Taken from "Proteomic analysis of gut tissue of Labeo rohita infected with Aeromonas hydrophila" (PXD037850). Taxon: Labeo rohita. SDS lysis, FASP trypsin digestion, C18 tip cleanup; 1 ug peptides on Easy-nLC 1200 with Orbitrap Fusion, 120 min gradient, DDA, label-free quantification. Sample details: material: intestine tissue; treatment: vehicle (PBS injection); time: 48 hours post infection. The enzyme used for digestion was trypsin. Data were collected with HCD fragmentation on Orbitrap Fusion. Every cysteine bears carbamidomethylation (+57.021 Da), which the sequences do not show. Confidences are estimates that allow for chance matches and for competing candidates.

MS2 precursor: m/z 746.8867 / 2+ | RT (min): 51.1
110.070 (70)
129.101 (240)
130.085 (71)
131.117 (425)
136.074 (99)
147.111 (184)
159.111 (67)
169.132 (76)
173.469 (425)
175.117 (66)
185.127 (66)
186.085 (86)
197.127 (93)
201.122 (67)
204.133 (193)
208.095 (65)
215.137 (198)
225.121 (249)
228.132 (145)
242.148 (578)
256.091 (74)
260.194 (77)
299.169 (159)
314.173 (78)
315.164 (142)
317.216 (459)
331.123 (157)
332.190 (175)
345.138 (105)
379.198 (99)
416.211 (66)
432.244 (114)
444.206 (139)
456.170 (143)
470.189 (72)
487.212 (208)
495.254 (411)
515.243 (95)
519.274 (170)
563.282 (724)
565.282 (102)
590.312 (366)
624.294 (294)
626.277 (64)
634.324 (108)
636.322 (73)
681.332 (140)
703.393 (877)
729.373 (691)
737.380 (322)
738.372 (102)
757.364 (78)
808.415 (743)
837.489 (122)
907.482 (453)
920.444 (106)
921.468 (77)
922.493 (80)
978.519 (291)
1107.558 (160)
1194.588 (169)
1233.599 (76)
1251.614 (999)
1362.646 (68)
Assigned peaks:
y1-H2O+	129.101
y1-NH3+	130.085
Y immonium	136.074
y1+	147.111
internal AL	185.127
internal QG	186.085
y2+	204.133
b2-NH3+	225.121
b2+	242.148
b3+	299.169
y3-NH3+	315.164
y3+	332.190
internal GSEA	345.138
y4+	495.254
b5+	515.243
y5+	624.294
y13-H2O++	681.332
y6+	737.380
precursor-NH3++	738.372
y7+	808.415
y8+	907.482
y9+	978.519
y10+	1107.558
y11+	1194.588
y12-H2O+	1233.599
y12+	1251.614
y13-NH3+	1362.646
Candidate sequences:
#1 LQGSEAVALEYQGK (0.99)
Chemical formula: C65H105N17O23 | Calculated monoisotopic mass: 1491.7569 Da | Bond coverage: 12 of 13